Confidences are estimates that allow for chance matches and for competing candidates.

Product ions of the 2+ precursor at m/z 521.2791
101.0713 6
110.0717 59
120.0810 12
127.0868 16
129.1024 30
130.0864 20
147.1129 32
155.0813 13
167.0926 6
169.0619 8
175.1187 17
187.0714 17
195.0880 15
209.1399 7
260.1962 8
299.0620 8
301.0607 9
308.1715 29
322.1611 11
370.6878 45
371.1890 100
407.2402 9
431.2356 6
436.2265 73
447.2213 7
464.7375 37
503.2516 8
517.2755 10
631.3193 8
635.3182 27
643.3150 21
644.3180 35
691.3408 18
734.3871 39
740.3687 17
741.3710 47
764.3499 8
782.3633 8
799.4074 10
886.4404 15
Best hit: LGHVNC(cam)TIK
Confidence: high, 99%
Precursor error: -0.1 ppm
Protein: Reticulon-4 (RTN4, Q9NQC3)
Residues: 1096-1104
Cleavage: one end was not made by the enzyme
Order not fixed by the main ion series: N5-T7
Annotated peaks: 147.1129 [y1], 260.1962 [y2], 635.3182 [y5], 734.3871 [y6], 436.2265 [y7++], 464.7375 [y8++], 308.1715 [b3], 407.2402 [b4], 782.3633 [b7], 129.1024 [y1-H2O], 130.0864 [y1-NH3], 764.3499 [b7-H2O], 110.0717 [imm(H)]

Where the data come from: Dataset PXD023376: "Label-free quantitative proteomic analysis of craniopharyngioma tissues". Taxon: Homo sapiens. The sample: material: tumor tissue; clinical group: papillary craniopharyngioma. Proteins were digested with trypsin. Data were collected with HCD fragmentation on Q Exactive Plus.